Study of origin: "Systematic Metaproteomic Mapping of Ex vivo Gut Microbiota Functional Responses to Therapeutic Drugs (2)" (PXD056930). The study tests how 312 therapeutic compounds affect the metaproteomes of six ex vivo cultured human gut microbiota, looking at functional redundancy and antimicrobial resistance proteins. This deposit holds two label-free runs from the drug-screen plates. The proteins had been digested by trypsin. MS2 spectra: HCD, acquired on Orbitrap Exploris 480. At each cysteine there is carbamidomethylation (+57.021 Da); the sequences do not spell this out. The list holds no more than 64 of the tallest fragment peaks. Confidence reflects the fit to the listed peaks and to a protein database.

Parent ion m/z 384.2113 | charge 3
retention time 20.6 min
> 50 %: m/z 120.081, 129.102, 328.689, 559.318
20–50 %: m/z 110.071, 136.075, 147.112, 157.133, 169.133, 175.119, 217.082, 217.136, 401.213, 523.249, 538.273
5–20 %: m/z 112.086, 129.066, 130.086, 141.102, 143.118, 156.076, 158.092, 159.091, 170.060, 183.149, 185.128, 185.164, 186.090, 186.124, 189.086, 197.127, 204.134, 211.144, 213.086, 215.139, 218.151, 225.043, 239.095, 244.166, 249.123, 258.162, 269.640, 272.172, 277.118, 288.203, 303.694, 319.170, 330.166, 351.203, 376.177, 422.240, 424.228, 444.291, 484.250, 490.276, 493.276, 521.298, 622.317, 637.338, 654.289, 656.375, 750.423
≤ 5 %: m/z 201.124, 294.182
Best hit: ALSEIVHPER
ID confidence: 99%
Modified residues: none | Formula: C50H83N15O16 | Mass error: -1.9 ppm | Backbone bonds with an ion: 5 of 9 | Residues whose order the peaks leave open: A1-L2, S3-I5, P8-E9
Assignments: a_2 157.133; y_1 175.119; imm(H) 110.071; y_4 538.273; y_3 401.213; y_5 637.338; y_4 2+ 269.640; b_2 185.128; a_3 244.166; internal LSE 330.166; y_5 2+ 319.170; y_1-NH3 158.092; imm(R-NH3) 112.086